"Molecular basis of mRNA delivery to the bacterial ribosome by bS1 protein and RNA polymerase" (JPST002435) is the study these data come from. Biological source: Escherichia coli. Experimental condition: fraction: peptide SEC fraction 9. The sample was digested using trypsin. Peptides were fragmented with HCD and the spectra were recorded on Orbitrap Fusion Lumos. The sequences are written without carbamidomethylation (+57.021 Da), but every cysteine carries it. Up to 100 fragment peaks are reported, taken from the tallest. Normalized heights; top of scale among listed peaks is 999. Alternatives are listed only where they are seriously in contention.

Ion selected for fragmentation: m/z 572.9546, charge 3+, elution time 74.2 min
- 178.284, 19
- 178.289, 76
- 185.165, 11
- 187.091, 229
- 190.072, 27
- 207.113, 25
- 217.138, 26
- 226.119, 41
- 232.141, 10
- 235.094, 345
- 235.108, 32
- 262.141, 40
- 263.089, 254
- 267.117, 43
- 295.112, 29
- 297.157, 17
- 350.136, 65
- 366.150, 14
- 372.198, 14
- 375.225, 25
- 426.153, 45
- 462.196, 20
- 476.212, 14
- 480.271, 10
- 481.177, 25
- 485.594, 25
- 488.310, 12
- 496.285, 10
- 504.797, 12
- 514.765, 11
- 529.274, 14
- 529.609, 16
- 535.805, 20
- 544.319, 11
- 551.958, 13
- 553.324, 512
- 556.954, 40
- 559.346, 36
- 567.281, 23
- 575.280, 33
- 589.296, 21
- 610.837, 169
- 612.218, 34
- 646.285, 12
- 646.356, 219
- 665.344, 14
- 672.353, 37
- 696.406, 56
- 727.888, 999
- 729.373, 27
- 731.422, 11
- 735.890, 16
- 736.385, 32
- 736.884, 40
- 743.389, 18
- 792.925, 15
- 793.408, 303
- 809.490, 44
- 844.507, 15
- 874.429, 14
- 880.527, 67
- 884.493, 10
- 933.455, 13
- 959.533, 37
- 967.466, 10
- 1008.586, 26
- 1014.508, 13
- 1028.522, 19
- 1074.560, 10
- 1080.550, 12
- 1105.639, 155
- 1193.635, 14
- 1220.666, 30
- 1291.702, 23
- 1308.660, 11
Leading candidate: MMYADPQALHALLDK
How sure: 99%
Modified residues: none; Backbone bonds with an ion: 13 of 14; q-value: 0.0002; Source protein: Uroporphyrinogen decarboxylase (hemE, Q8X6X5); Location: 170-184; Taxon: Escherichia coli; Residues whose order the peaks leave open: D14-K15
Peak identities:
262.141: y2
375.225: y3
488.310: y4
559.346: y5
696.406: y6
809.490: y7
880.527: y8
1008.586: y9
504.797: y9++
1105.639: y10
553.324: y10++
1220.666: y11
610.837: y11++
1291.702: y12
646.356: y12++
727.888: y13++
485.594: y13+++
793.408: y14++
529.274: y14+++
263.089: b2
426.153: b3
612.218: b5
496.285: y9-NH3++
544.319: y10-H2O++
235.094: a2
567.281: p-NH3+++
207.113: YA-CO internal
226.119: PQ internal
235.108: YA internal
267.117: MY-CO internal
295.112: MY internal
297.157: PQA internal
350.136: YAD internal
366.150: MYA internal
481.177: MYAD internal
529.609: y14+++ M+1